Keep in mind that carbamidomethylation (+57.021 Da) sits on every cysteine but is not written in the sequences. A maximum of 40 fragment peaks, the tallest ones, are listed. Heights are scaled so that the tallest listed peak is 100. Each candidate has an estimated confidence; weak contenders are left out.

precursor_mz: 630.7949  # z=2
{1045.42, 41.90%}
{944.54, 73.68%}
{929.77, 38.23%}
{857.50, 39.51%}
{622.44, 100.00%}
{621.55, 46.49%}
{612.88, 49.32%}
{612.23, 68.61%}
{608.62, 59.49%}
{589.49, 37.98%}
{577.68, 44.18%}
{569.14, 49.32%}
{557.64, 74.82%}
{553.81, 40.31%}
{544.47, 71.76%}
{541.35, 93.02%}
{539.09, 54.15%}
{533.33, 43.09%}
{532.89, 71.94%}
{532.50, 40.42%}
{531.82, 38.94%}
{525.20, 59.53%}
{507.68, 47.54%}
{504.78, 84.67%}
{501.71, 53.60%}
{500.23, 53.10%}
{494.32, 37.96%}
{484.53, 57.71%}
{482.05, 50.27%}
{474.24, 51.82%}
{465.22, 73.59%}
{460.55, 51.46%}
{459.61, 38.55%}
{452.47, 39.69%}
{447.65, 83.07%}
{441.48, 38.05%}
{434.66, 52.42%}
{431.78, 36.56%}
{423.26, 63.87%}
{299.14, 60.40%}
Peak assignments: y5 = 541.35 | y8 = 857.50 | y9 = 944.54 | y10 = 1045.42 | b4-H2O = 299.14 | parent-H2O 2+ = 621.55
Best match: GASTSDSNHASVK
Assignment confidence: highly likely, 90%
Modified residues: none
Elemental formula: C49H81N17O22
Calculated mass: 1259.5742 Da
Intensity explained: 16%
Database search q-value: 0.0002
Species: Mus musculus
Neutral mass: 1259.575 Da

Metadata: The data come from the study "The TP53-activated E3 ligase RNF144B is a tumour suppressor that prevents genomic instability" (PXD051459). Sampled organism(s): Mus musculus. The sample: material: oncogene-expressing (E1A, HRas G12V) mouse embryonic fibroblasts; genotype: Rnf144b knockdown (shRNA); medium: DMEM with 10% FBS. Protease for the digest: trypsin. Spectra from Orbitrap Eclipse, fragmentation method HCD. Expect fragment mass errors of up to 0.5 m/z.